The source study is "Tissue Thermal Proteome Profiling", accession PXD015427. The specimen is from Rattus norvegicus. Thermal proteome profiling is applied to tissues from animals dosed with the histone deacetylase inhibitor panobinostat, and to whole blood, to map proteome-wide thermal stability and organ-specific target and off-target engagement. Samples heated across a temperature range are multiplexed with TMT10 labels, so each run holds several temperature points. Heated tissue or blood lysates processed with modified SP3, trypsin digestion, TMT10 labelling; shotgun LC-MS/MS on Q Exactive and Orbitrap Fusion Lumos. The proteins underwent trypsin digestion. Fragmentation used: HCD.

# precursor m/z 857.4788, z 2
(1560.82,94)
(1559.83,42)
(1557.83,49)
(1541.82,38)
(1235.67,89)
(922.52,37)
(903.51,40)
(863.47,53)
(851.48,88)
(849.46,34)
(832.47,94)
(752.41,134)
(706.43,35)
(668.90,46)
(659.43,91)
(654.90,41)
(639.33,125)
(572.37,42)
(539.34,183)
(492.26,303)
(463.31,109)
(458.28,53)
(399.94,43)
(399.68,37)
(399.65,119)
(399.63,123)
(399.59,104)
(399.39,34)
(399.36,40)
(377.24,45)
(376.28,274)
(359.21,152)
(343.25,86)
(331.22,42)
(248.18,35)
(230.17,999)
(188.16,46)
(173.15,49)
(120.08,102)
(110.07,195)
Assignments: 376.28 y1 +K(+229.16) | 463.31 y2 +S | 863.47 y6 | 377.24 b1 +(+229.16)-F | 492.26 b2 +D | 639.33 b3 +F | 752.41 b4 +L | 851.48 b5 +V | 922.52 b6 +A | 120.08 imm F | 230.17 intact tag
Proposed sequence: (+229.16)-FDFLVANSQSK(+229.16) - secure
Modifications: a TMT 6/10/11-plex tag on the N-terminus and a TMT 6/10/11-plex tag on K11
Chemical formula: C73[13C]8H126N16[15N]2O22
Cleavages seen: 8 of 10
Protein: Synergin gamma (Synrg, Q9JKC9)
Position in protein: 1052-1062
Residues whose order the peaks leave open: N7-Q9